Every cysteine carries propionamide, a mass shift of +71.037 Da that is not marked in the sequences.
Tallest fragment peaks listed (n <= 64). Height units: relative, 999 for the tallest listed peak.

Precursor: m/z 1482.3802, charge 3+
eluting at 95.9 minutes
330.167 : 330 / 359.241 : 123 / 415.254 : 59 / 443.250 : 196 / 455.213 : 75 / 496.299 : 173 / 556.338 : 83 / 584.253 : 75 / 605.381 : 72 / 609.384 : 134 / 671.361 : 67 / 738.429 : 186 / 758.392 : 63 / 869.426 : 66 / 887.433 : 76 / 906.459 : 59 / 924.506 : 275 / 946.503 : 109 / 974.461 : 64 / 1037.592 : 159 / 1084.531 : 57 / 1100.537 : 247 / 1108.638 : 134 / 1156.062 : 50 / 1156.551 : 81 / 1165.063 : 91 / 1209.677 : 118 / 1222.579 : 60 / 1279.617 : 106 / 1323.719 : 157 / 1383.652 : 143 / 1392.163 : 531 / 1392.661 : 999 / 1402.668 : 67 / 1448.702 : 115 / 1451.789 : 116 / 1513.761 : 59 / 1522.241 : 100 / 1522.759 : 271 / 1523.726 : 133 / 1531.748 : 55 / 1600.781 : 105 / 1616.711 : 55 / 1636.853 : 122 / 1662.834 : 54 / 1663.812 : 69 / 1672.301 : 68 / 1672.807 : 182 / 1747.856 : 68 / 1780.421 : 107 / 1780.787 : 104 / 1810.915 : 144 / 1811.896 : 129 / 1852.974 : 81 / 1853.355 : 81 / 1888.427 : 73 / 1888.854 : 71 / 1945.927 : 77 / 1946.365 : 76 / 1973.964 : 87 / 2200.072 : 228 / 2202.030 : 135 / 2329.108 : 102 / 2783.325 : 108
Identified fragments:
y_3 +ALR 359.241
y_4 +H 496.299
y_5 +L 609.384
y_6 +E 738.429
y_7 +W 924.506
y_8 +L 1037.592
y_9 +A 1108.638
y_10 +T 1209.677
y_11 +N 1323.719
y_12 +Q 1451.789
y_14 +NA 1636.853
y_15 +C 1810.915
y_16 +Y 1973.964
y_18 +PE 2200.072
y_18^2 1100.537
y_19 +E 2329.108
y_19^2 1165.063
y_20^2 +D 1222.579
y_23 +PEL 2783.325
y_23^2 1392.163
y_24^2 +L 1448.702
y_25^2 +F 1522.241
y_29^2 1672.301
b_3 +TDL 330.167
b_4 +L 443.250
b_5 +L 556.338
b_6 +D 671.361
b_7 +S 758.392
b_8 +E 887.433
b_9 +S 974.461
b_14 1402.668
b_16 +FL 1662.834
y_19-18^2 1156.062
y_19-17^2 1156.551
y_23-17^2 1383.652
y_29-17^2 1663.812
b_8-18 869.426
b_10-18 1084.531
b_15-18 1531.748
a_4 415.254
int(PELD) 455.213
y_23^2+i 1392.661
y_29^2+i 1672.807
Match: TDLLLDSESQGSGVFLPELDEPEYCNAQNTALWELHALR, 99%
Modified residues: only the fixed ones; Calculated mass: 4444.1169 Da; Matched intensity: 76%; Backbone bonds with an ion: 27 of 38; Protein match: Nucleolar complex protein 3 homolog (NOC3L, Q8WTT2); Observed mass: 4444.119 Da; Order not fixed by the main ion series: T1-L3, G11-V14, P17-L19, P22-E23, N26-A27, A37-R39

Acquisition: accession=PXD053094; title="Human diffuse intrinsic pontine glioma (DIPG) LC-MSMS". Sample source (organism): Homo sapiens. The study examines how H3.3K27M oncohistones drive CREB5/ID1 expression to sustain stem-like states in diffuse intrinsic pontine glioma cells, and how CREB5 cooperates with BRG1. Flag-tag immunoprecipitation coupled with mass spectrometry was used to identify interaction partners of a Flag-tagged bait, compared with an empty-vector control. Sample details: material: anti-Flag immunoprecipitate from whole-cell lysate; extract: Flag affinity pull-down, SDS-PAGE gel bands. Enzymatic digestion was performed using trypsin. Spectra from Q Exactive HF, fragmentation method HCD.